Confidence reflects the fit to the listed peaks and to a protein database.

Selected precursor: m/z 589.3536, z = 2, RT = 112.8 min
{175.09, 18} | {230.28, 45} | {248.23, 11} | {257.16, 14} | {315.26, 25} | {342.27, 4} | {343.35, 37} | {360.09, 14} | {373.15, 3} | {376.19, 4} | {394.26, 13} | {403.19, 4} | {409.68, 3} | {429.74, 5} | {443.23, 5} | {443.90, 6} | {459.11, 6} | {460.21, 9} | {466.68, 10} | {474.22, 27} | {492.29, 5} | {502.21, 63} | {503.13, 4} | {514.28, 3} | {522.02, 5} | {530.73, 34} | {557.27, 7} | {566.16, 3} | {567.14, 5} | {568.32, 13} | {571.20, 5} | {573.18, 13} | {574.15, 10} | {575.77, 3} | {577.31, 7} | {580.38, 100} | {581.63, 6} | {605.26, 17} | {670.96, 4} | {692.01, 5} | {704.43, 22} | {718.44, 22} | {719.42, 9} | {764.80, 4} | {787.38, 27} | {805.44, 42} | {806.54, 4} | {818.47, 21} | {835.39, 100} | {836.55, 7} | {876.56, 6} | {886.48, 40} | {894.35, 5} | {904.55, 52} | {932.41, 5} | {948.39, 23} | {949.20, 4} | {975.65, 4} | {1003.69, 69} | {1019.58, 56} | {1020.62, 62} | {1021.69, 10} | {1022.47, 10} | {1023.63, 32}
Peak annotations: y1+ +R (175.09), y3+ +VV (373.15), y4+ +T (474.22), b3+ +(+229.16)-HHT (605.26), b4+ +V (704.43), b5+ +T (805.44), b6+ +V (904.55), b7+ +V (1003.69), b7++ (502.21), y2-NH3+ (257.16), b5-H2O+ (787.38), b6-H2O+ (886.48), a3+ (577.31), a6+ (876.56), a7+ (975.65), precursor-H2O++ (580.38), b5+ isotope (806.54)
Leading candidate: (+229.16)-HHTVTVVR (90%)
Molecular formula: C49[13C]4H89N16[15N]O13; Theoretical neutral mass: 1176.6930 Da; Mass error: -0.3 ppm; Matched intensity: 42%; Bond coverage: 5 of 7; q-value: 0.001; From protein: K+ channel tetramerization subfamily protein (PAPYR_6868, A0ABQ8UI80); Location: 225-232; Taxon: Paratrimastix pyriformis; Measured neutral mass: 1176.693 Da

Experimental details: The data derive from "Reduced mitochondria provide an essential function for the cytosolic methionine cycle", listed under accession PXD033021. Species of origin: Paratrimastix pyriformis. Sample conditions: material: cells; tmt channels: differential centrifugation subcellular fractions (LOPIT). Protease for the digest: trypsin. Acquired on Orbitrap Fusion with CID. Low-resolution MS/MS; allow 0.5 m/z on fragment masses.